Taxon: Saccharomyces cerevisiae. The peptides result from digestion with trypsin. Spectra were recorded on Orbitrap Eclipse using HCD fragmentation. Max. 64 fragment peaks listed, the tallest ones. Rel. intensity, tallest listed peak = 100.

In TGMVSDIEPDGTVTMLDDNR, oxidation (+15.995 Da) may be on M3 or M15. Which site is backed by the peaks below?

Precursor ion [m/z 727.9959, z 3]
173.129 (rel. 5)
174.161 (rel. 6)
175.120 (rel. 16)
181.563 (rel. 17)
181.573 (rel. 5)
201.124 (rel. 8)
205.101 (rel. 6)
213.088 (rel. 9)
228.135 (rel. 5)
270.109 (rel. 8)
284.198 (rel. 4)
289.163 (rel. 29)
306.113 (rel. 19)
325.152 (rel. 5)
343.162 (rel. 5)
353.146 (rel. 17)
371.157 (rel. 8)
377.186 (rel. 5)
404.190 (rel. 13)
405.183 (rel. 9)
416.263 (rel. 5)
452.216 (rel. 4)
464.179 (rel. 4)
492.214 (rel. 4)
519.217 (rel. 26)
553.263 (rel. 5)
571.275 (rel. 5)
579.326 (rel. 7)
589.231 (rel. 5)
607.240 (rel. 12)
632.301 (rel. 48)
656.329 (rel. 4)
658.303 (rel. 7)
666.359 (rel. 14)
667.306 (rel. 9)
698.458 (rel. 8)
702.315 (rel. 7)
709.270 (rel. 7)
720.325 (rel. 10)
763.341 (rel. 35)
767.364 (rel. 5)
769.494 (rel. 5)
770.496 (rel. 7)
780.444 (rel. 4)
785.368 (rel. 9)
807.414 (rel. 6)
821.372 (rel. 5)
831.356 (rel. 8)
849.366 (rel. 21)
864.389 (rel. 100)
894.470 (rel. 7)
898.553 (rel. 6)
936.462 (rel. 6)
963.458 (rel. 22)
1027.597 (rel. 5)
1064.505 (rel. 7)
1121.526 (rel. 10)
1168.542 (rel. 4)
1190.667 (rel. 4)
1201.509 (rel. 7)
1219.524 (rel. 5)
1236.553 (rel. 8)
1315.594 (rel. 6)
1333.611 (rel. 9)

Site: M3. Peptide: TGM[Oxidation]VSDIEPDGTVTMLDDNR. Supporting ion data: y6 at 763.341, y7 at 864.389 and y8 at 963.458. Fit: M3, not M15.

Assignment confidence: firm, 99%
Fragment matches: y7 (864.389); y5 (632.301); y6 (763.341); y2 (289.163); y4 (519.217); y8 (963.458); b8 (849.366); b3 (306.113); y1 (175.120); y3 (404.190); b6 (607.240); y10 (1121.526); b7 (720.325); y12++ (667.306); b8-CH4SO (785.368); internal PD (213.088); y12 (1333.611); b4 (405.183); internal PDGT (371.157); b8-H2O (831.356); internal PDG (270.109); y11 (1236.553); internal TV (201.124); y12-H2O++ (658.303); b12-H2O (1201.509); b7-H2O (702.315); y9 (1064.505); y12-H2O (1315.594); b6-H2O (589.231); internal PDGTVT (571.275); a4 (377.186); a8 (821.372); internal TV-CO (173.129); b12 (1219.524); b5 (492.214); b7-CH4SO (656.329)